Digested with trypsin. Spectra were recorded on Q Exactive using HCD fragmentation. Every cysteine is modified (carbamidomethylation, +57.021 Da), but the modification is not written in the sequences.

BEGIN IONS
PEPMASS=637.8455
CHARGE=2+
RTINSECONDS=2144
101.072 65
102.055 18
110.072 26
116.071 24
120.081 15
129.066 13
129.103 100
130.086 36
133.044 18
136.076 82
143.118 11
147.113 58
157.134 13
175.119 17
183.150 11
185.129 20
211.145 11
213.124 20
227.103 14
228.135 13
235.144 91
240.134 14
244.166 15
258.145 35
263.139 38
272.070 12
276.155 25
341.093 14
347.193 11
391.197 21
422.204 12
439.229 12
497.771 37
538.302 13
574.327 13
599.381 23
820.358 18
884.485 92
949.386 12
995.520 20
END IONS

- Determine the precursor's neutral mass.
  Neutral mass = 2 × (m/z − 1.00728) = 1273.676 Da.

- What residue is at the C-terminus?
  Lysine, written K.

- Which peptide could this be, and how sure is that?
  1) YVQPNVQVAEK: 99%

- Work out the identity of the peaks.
  - Q immonium, 101.072
- E immonium, 102.055
- y1-H2O, 129.103
- y1-NH3, 130.086
- Y immonium, 136.076
- y1, 147.113
- int. VQ, 228.135
- a2, 235.144
- y2-H2O, 258.145
- b2, 263.139
- y2, 276.155
- y3, 347.193
- b3, 391.197
- int. VQPN, 439.229
- y9-H2O 2+, 497.771
- int. PNVQV, 538.302
- y8, 884.485
- y9-NH3, 995.520

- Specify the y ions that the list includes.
  y1, y2, y3 and y8.